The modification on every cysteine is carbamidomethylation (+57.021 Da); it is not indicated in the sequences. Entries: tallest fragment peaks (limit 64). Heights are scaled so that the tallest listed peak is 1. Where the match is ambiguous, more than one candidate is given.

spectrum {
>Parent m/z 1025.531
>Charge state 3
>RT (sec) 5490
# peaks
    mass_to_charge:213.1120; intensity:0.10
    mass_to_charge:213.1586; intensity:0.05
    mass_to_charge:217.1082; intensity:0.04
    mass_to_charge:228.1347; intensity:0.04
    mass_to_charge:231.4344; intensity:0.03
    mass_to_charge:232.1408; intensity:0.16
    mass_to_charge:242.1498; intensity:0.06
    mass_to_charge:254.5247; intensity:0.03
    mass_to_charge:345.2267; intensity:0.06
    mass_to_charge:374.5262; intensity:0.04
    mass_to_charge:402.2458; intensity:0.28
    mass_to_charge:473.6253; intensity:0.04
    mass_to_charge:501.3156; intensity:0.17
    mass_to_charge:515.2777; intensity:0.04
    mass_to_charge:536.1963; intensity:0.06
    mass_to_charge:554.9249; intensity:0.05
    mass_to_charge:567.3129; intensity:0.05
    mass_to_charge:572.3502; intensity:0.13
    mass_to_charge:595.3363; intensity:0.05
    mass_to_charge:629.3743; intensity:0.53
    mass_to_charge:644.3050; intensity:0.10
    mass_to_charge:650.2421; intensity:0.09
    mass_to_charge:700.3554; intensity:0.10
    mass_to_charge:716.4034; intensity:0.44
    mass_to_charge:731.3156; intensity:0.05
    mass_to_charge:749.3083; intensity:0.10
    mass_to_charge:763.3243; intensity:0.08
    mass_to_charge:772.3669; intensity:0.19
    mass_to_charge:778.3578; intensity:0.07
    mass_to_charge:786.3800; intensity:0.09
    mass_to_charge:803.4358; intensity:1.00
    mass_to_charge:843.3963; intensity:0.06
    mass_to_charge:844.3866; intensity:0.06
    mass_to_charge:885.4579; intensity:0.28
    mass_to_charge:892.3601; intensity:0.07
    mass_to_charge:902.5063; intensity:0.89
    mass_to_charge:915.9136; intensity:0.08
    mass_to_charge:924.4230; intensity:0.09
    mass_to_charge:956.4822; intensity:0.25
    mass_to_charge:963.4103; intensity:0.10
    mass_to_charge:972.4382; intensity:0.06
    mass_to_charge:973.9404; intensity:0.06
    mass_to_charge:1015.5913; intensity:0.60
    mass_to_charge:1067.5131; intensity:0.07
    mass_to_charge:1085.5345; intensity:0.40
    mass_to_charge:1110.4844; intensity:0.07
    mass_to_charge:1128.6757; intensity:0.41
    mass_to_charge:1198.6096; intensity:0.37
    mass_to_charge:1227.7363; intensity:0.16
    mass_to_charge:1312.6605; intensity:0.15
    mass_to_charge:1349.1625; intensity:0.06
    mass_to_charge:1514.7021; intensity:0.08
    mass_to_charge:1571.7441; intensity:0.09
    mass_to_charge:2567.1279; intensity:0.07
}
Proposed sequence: LGALCEQLAELNSDGFEVILVSSGAVGLGR, probability 50% or LGAICEQLAELNSDGFEVILVSSGAVGLGR, probability 50%
Assignments for the leading candidate: [(803.4358, "y9"), (902.5063, "y10"), (1015.5913, "y11"), (629.3743, "y7"), (716.4034, "y8"), (1128.6757, "y12"), (1085.5345, "b10"), (1198.6096, "b11"), (402.2458, "y4"), (885.4579, "b8"), (956.4822, "b9"), (772.3669, "b7"), (501.3156, "y5"), (1227.7363, "y13"), (232.1408, "y2"), (1312.6605, "b12"), (572.3502, "y6"), (644.3050, "b6"), (1571.7441, "b15"), (1514.7021, "b14"), (1067.5131, "b10-18"), (345.2267, "y3"), (242.1498, "b3"), (213.1586, "int. VI"), (228.1347, "int. LN")]

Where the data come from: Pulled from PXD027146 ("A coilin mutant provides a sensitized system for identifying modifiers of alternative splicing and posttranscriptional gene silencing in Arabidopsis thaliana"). The biological material was derived from Arabidopsis thaliana. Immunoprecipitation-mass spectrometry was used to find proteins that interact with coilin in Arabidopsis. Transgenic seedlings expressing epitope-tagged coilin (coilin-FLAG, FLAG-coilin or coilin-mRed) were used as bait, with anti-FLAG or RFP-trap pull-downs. Recorded for this sample: strain: Col-0; material: seedlings; time: 2 weeks old. The digestion used trypsin. Fragmentation: HCD; instrument: Q Exactive.